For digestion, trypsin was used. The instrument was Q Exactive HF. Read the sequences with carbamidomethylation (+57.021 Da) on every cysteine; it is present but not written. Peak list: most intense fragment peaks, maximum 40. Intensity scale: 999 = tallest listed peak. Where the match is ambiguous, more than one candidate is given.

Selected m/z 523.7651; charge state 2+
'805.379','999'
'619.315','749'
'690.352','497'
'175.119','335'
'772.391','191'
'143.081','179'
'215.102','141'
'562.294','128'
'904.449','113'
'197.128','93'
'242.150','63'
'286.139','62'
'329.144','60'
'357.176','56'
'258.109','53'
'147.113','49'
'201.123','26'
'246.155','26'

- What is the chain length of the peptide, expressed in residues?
  Residue count: 12.

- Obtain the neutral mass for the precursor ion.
  Multiplying (m/z − 1.00728) by 2 gives a neutral mass of 1045.516 Da.

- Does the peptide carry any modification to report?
  No, there is none to report.

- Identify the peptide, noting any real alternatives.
  - AAVDAGSSAAAR (0.99)

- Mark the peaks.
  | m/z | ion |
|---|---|
| 143.081 | b2 |
| 175.119 | y1 |
| 215.102 | int. VD |
| 242.150 | b3 |
| 246.155 | y2 |
| 286.139 | int. AVD |
| 357.176 | b4 |
| 562.294 | y6 |
| 619.315 | y7 |
| 690.352 | y8 |
| 805.379 | y9 |
| 904.449 | y10 |

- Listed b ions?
  b2, b3 and b4.

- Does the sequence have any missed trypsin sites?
  It has none.